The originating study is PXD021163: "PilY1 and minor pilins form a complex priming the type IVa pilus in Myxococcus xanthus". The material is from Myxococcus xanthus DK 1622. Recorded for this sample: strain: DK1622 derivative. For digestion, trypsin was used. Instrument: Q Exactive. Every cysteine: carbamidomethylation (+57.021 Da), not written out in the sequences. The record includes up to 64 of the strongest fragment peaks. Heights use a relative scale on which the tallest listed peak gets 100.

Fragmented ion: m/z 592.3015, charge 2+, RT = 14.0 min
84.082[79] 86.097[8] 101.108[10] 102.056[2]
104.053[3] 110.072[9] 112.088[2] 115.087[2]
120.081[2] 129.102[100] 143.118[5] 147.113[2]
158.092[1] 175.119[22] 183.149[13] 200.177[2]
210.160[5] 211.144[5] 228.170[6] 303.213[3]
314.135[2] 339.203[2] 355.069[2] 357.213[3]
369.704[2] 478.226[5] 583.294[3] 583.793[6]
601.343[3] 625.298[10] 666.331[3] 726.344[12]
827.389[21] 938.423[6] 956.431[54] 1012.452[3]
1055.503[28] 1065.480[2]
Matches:
1. KVETTFSSER 99%
Elemental formula: C50H82N14O19 | Precursor mass error: +0.3 ppm | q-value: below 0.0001 | Source protein: Glycosyl transferase, group 1 family protein (MXAN_7445, Q1CVM3) | Taxon: Myxococcus xanthus | Observed mass: 1182.588 Da | Order taken from the database: S7-E9
Fragment annotation: imm(K-NH3) at 84.08, a_1 at 101.11, imm(E) at 102.06, imm(R-NH3) at 112.09, imm(F) at 120.08, y_1-NH3 at 158.09, y_1 at 175.12, a_2 at 200.18, b_2-H2O at 210.16, b_2-NH3 at 211.14, b_2 at 228.17, b_3-H2O at 339.20, b_3 at 357.21, y_4 at 478.23, precursor-H2O(2+) at 583.29, precursor-NH3(2+) at 583.79, y_5 at 625.30, y_6 at 726.34, y_7 at 827.39, y_8-H2O at 938.42, y_8 at 956.43, y_9 at 1055.50